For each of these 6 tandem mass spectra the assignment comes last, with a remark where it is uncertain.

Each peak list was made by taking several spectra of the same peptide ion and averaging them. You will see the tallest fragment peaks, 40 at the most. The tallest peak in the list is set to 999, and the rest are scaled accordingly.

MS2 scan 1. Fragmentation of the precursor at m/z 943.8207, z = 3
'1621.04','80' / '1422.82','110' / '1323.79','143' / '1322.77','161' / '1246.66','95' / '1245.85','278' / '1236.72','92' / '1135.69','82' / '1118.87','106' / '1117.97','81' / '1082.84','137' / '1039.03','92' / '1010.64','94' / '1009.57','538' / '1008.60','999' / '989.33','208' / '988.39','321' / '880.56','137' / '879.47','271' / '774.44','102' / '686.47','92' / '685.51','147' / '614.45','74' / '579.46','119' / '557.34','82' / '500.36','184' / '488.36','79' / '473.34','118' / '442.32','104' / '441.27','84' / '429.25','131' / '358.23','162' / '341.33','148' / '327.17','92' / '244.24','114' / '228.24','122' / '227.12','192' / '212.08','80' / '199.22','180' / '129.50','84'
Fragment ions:
* 199.22 = a(2)
* 227.12 = b(2) or y(2)-NH3
* 244.24 = y(2)
* 341.33 = b(3)
* 473.34 = y(4)
* 579.46 = b(6)-NH3
* 685.51 = y(6)
* 988.39 = y(21)^2
* 1117.97 = y(24)^2
* 1322.77 = y(13)
* 1323.79 = y(13) 13C
* 1621.04 = y(17)
Putative IDs:
#1 ILNPSAASTPSVAGAAVSTSSSSTPDTKPK, probability 90%
Formula: C119H201N33O46; Share of listed intensity explained: 28%

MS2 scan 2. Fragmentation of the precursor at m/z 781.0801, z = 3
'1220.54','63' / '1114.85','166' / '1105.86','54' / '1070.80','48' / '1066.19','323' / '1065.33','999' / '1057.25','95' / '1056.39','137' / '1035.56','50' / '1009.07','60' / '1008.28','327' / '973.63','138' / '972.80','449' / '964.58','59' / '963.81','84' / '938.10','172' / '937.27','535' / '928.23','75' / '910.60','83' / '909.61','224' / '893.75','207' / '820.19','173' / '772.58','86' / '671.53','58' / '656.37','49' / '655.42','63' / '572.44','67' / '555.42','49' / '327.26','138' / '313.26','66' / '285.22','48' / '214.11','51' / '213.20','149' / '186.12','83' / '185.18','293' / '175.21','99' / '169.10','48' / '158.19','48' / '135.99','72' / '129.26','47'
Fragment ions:
* 158.19 = y(1)-NH3
* 175.21 = y(1)
* 185.18 = a(2)
* 213.20 = b(2)
* 327.26 = b(3)
* 555.42 = y(5)-NH3
* 572.44 = y(5)
* 655.42 = y(11)^2
* 671.53 = y(6)
* 772.58 = y(7)
* 820.19 = y(14)^2
* 893.75 = y(15)^2
* 909.61 = y(8)
* 910.60 = y(8) 13C
* 928.23 = y(16)-H2O^2
* 937.27 = y(16)^2
* 963.81 = y(17)-H2O^2
* 972.80 = y(17)^2
* 1008.28 = y(18)^2
* 1056.39 = y(19)-H2O^2
* 1065.33 = y(19)^2
* 1105.86 = y(20)-H2O^2
* 1114.85 = y(20)^2
Putative IDs:
#1 IVNAASFTVEREDHTVGNILR, probability 99%
Formula: C101H165N31O33; Share of listed intensity explained: 76%

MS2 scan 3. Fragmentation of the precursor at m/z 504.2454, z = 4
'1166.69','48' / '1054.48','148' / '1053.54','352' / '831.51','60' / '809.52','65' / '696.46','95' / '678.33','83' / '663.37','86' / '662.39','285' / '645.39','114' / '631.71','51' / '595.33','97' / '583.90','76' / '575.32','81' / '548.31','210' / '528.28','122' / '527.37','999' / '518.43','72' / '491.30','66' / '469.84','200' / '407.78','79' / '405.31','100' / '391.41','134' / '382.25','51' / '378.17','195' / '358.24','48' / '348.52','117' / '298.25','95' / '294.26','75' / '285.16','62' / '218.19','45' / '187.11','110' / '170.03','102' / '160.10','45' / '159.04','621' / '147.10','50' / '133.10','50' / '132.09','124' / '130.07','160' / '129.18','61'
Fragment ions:
* 129.18 = y(1)-H2O
* 130.07 = y(1)-NH3
* 147.10 = y(1)
* 159.04 = immonium W
* 218.19 = y(2)
* 294.26 = b(2)
* 298.25 = b(4)^2
* 348.52 = b(5)^2
* 378.17 = y(3)
* 405.31 = b(6)^2
* 469.84 = b(7)^2
* 491.30 = y(4)
* 518.43 = b(8)-H2O^2
* 527.37 = b(8)^2
* 548.31 = y(5)
* 583.90 = b(9)^2
* 595.33 = b(4)
* 645.39 = y(6)-NH3
* 662.39 = y(6)
* 663.37 = y(6) 13C
* 678.33 = b(5)-H2O
* 696.46 = b(5)
* 809.52 = b(6)
* 831.51 = y(7)-NH3
* 1053.54 = b(8)
* 1054.48 = b(8) 13C
* 1166.69 = b(9)
Putative IDs:
#1 HRWDTLEDIWNGLC(+57.02)AK, probability 99%
Formula: C89H132N26O26S; Share of listed intensity explained: 81%

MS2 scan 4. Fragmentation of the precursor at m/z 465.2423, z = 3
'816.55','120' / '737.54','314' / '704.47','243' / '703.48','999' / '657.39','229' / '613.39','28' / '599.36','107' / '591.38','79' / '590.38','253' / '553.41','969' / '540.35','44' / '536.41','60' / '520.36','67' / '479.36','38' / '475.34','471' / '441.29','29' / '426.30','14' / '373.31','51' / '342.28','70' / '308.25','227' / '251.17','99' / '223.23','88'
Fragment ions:
* 223.23 = y(6)^3
* 342.28 = y(3)-NH3
* 479.36 = y(4)-NH3
* 536.41 = y(5)-NH3
* 553.41 = y(5)
* 657.39 = b(5)
* 737.54 = y(7)
Putative IDs:
#1 HAFDWALGHIAR, probability 60%
#2 none of these, probability 40%

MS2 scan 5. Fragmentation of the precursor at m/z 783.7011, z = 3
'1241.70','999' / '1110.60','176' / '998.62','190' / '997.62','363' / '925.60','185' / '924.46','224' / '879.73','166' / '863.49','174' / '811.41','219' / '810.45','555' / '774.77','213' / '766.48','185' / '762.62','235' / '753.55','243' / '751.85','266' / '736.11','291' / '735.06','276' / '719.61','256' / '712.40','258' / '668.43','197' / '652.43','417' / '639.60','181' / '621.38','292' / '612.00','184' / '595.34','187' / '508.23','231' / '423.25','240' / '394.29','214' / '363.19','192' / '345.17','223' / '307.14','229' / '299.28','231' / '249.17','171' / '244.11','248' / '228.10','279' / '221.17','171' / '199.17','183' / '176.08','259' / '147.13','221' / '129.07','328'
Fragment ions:
* 129.07 = y(1)-H2O
* 147.13 = y(1)
* 221.17 = a(2)
* 249.17 = b(2)
* 307.14 = y(2)
* 345.17 = b(3)-H2O
* 363.19 = b(3)
* 394.29 = y(3)
* 508.23 = y(4)
* 595.34 = y(5)
* 652.43 = y(6)
* 712.40 = b(6)
* 753.55 = y(7)
* 810.45 = y(8)
* 811.41 = y(8) 13C
* 924.46 = y(9)
* 997.62 = b(9)
* 998.62 = b(9) 13C
* 1110.60 = b(10)
Putative IDs:
#1 FTNLVHGLDLNSNNGTGSNSC(+57.02)K, probability 99%
Formula: C96H153N31O36S; Share of listed intensity explained: 46%

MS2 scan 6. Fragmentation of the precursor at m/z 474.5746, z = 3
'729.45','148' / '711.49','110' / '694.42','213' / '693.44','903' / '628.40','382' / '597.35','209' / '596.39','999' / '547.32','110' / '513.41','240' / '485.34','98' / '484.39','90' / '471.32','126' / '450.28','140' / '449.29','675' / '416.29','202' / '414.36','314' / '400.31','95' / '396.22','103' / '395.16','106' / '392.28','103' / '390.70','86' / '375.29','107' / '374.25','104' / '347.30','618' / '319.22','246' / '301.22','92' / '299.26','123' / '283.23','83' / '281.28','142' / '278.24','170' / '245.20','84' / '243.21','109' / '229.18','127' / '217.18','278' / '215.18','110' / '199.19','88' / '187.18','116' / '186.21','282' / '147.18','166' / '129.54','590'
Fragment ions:
* 147.18 = y(1)
* 186.21 = b(2)
* 278.24 = y(2)
* 281.28 = b(3)-H2O
* 299.26 = b(3)
* 347.30 = y(6)^2
* 374.25 = y(3)-H2O
* 375.29 = y(3)-NH3
* 392.28 = y(3)
* 414.36 = b(4)
* 449.29 = y(4)
* 450.28 = y(4) 13C
* 485.34 = a(5)
* 513.41 = b(5)
* 596.39 = y(5)
* 597.35 = y(5) 13C
* 628.40 = b(6)
* 693.44 = y(6)
* 694.42 = y(6) 13C
* 711.49 = b(7)-H2O
* 729.45 = b(7)
Putative IDs:
#1 GKIDVDTPFGNMK, probability 99%
Formula: C62H100N16O20S; Share of listed intensity explained: 69%

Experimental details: Material from Zea mays was analysed. The spectra were recorded with HCD fragmentation. Expect fragment mass errors of up to 0.5 m/z.